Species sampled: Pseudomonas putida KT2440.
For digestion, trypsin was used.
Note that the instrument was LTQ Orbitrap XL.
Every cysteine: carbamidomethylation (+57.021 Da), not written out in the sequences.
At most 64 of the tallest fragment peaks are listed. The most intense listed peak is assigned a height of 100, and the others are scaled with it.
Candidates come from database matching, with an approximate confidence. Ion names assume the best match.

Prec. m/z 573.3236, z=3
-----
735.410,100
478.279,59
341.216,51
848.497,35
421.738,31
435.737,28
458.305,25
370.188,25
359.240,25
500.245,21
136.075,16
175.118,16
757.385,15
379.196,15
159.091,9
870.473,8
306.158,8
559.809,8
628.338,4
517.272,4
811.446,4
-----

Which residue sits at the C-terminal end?
The residue is arginine (R).

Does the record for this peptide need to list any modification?
Negative.

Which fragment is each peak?
136.075 = immonium Y, 175.118 = y1, 306.158 = b5-NH3(2+), 359.240 = y3, 370.188 = b6-H2O(2+), 379.196 = b6(2+), 435.737 = b7(2+), 458.305 = y4, 500.245 = b4, 628.338 = b5, 735.410 = y6, 757.385 = b6, 848.497 = y7, 870.473 = b7

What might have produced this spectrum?
* DRLDKELLYNVALR (near certain)

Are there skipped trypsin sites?
2, C-terminal to R2 and K5.

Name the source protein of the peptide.
Large ribosomal subunit assembly factor BipA (typA, Q88CY5), residues 333 to 346.

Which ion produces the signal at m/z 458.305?
Peak at m/z 458.305, assigned y4: the last 4 residues (VALR), charge 1+.